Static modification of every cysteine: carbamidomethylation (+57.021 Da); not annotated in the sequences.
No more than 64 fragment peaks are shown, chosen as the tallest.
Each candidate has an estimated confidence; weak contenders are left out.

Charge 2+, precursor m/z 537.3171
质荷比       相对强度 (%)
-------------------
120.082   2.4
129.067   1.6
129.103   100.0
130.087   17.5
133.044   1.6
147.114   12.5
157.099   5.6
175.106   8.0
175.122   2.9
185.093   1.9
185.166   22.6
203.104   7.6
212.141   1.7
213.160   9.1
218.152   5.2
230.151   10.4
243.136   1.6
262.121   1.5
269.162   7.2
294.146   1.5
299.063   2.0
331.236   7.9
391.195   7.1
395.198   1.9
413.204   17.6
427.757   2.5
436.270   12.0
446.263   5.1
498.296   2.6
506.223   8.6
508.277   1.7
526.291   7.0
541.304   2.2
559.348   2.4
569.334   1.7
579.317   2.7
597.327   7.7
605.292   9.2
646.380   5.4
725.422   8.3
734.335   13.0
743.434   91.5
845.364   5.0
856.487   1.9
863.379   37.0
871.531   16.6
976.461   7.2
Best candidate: TTKPSLDLAK, confident, 99%
Theoretical neutral mass: 1072.6128 Da
Matched intensity: 69%
Bonds covered: 8 of 9
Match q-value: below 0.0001
Measured neutral mass: 1072.620 Da
Order taken from the database: none
Peaks accounted for: 129.103 (y1-H2O), 130.087 (y1-NH3), 147.114 (y1), 175.106 (a2), 185.093 (b2-H2O), 203.104 (b2), 212.141 (internal TK-H2O), 218.152 (y2), 230.151 (internal TK), 331.236 (y3), 413.204 (internal PSLD), 427.757 (y8-NH3(2+)), 436.270 (y8(2+)), 446.263 (y4), 526.291 (internal PSLDL), 559.348 (y5), 597.327 (internal PSLDLA), 646.380 (y6), 725.422 (y7-H2O), 743.434 (y7), 856.487 (b8), 871.531 (y8)

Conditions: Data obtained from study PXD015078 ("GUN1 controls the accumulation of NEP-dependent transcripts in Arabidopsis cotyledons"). The sample under study is from Arabidopsis thaliana. Conditions of this sample: strain: Col-0; genotype: wild type; material: seedlings (cotyledons); treatment: lincomycin; time: 6 days after sowing; extract: soluble protein fraction. Protease for the digest: trypsin. Measurements were performed with Q Exactive as the instrument.